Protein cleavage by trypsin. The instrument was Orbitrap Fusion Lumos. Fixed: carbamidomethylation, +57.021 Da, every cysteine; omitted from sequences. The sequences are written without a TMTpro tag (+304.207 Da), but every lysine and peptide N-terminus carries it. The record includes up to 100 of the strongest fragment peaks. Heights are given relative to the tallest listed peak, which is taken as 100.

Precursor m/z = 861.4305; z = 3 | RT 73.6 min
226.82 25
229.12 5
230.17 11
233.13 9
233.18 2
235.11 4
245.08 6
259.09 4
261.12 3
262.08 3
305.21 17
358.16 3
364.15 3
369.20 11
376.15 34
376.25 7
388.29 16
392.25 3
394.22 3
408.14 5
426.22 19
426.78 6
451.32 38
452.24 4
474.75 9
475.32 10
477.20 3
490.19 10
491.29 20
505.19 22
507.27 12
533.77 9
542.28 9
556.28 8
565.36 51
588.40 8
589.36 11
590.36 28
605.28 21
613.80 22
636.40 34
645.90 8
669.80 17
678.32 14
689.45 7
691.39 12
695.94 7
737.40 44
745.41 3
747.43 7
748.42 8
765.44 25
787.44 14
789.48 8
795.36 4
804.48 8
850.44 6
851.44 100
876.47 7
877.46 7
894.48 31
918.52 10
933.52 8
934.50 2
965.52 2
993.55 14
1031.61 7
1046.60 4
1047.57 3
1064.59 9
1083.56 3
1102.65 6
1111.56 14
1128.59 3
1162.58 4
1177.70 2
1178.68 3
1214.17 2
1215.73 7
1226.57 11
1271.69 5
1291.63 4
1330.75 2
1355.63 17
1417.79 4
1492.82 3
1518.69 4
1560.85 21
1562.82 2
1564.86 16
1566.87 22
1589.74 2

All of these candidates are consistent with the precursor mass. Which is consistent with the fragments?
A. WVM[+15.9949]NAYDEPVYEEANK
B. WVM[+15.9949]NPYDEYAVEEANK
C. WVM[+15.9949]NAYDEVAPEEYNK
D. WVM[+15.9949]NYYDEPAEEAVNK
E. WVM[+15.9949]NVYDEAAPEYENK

Answer: B
Matched b and y ion counts: 9 for A, 16 for B, 8 for C, 10 for D and 8 for E.

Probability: 0.99
Assignments:
851.44 → b4
565.36 → y2
737.40 → b3
451.32 → y1
636.40 → y3
376.15 → int. PYD
894.48 → y5
590.36 → b2
765.44 → y4
505.19 → int. PYDE
491.29 → b1
1355.63 → b8
305.21 → intact tag
1111.56 → b6
787.44 → b4-CH4SO
993.55 → y6
1226.57 → b7
490.19 → int. NPYD
1064.59 → y7
233.13 → int. PY-CO
747.43 → y4-H2O
877.46 → y5-NH3
876.47 → y5-H2O
245.08 → int. DE
408.14 → int. YDE
229.12 → int. VE
1518.69 → b9
1291.63 → prec++
235.11 → int. YA
1162.58 → b7-CH4SO
259.09 → int. EE
1047.57 → y7-NH3
262.08 → int. M[+15.9949]N
1083.56 → a6
358.16 → int. VEE
364.15 → int. EYA
261.12 → int. PY
1589.74 → b10